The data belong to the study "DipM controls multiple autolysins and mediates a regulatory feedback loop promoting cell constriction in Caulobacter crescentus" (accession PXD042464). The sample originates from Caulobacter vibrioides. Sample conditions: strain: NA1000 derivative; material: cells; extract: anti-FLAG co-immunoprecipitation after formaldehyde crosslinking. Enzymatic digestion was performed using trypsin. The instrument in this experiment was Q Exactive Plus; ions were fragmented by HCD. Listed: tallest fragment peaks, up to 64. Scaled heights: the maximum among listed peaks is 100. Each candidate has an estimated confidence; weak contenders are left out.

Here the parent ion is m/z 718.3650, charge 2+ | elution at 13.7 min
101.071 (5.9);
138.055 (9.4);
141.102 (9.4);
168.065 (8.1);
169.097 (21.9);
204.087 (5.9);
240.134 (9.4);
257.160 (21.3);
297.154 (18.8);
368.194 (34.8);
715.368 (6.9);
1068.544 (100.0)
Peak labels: 1068.54 = y11 | 368.19 = b4 | 169.10 = b2 | 297.15 = int(PAQ) | 240.13 = b3 | 141.10 = a2 | 715.37 = y7 | 101.07 = imm(Q)
Peptide call: APAQPGQAGAPVESR
Certainty: 0.80
Close rivals: anything else [0.20]
Neutral mass: 1434.715 Da